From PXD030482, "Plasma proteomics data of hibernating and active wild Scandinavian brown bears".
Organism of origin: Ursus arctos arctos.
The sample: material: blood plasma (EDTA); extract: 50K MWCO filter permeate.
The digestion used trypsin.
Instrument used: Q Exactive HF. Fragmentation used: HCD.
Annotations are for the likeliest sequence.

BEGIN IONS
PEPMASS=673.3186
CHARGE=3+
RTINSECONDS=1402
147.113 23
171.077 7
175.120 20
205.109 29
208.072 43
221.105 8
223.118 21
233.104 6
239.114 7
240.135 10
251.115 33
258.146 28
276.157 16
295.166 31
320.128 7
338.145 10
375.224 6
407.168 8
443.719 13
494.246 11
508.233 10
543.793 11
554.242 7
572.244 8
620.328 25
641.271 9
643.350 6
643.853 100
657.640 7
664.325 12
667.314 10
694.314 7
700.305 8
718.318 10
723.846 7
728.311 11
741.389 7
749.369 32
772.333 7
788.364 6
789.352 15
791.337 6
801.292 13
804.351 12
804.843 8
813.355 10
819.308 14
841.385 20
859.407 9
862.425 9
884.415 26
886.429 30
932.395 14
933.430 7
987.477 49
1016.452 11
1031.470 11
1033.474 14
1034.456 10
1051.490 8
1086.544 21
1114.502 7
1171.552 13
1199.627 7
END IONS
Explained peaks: 147.113 (y_1 +K), 276.157 (y_2 +E), 375.224 (y_3 +V), 620.328 (y_6 +GST), 749.369 (y_7 +E), 886.429 (y_8 +H), 443.719 (y_8^2+), 987.477 (y_9 +T), 494.246 (y_9^2+), 1086.544 (y_10 +V), 1199.627 (y_11 +L), 723.846 (y_13^2+ +SC(cam)), 884.415 (y_16^2+ +SSF), 251.115 (b_2 +(+26)-SH), 338.145 (b_3 +S), 572.244 (b_5 +SF), 819.308 (b_7 +SC(cam)), 932.395 (b_8 +L), 1031.470 (b_9 +V), 728.311 (b_13^2+), 258.146 (y_2-H2O), 233.104 (b_2-H2O), 407.168 (b_4-H2O), 554.242 (b_5-H2O), 641.271 (b_6-H2O), 801.292 (b_7-H2O), 1114.502 (b_10-H2O), 813.355 (b_15-H2O^2+), 223.118 (a_2), 667.314 (p-H2O^3+), 221.105 (internal TH-H2O), 239.114 (internal TH)
Sequences that fit:
1) (+26)-SHSSFSC(cam)LVTHEGSTVEK (high, 85%)
2) none of these (very low, 15%)
Mods: an acetaldehyde adduct on the N-terminus and carbamidomethylation on C7; Backbone bonds with an ion: 13 of 17; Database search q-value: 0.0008; Measured neutral mass: 2016.934 Da